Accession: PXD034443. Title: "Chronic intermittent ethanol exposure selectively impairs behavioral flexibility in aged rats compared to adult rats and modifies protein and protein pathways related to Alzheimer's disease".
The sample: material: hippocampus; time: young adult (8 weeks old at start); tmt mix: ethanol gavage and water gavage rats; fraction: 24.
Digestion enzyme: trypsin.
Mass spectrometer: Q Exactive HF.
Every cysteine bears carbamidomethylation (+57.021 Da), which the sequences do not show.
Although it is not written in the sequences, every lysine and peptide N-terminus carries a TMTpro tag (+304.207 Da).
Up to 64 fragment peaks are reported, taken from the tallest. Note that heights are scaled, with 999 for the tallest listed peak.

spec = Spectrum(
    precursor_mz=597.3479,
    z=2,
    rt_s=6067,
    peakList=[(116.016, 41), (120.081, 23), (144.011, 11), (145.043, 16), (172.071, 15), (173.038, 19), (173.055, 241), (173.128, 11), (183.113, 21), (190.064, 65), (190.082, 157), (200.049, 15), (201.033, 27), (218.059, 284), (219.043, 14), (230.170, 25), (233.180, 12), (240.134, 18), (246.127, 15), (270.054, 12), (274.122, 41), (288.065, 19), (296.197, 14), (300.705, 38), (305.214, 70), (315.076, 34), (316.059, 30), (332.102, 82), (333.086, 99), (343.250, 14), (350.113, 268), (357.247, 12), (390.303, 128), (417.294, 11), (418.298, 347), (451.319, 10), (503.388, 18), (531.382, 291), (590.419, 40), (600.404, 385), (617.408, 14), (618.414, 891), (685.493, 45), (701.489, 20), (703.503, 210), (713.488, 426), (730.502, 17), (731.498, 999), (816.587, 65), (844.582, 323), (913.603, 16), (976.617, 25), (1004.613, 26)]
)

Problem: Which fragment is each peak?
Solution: 190.082 (y2 +GN), 350.113 (y3 +C), 418.298 (b1 +I), 531.382 (b2 +L), 618.414 (b3 +S), 731.498 (b4 +L), 844.582 (b5 +I), 1004.613 (b6 +C), 172.071 (y2-H2O), 173.055 (y2-NH3), 332.102 (y3-H2O), 333.086 (y3-NH3), 600.404 (b3-H2O), 713.488 (b4-H2O), 390.303 (a1), 503.388 (a2), 590.419 (a3), 703.503 (a4), 816.587 (a5), 976.617 (a6), 190.064 (int(CG-CO)), 218.059 (int(CG)), 246.127 (int(IC-CO)), 274.122 (int(IC)), 305.214 (tag ion)

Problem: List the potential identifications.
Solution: ILSLICGN
How sure: 99%
Not ruled out: none found

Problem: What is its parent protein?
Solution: Phospholipase A-2-activating protein (Plaa, P54319), residues 579 to 586.

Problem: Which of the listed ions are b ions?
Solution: b1, b2, b3, b4, b5 and b6.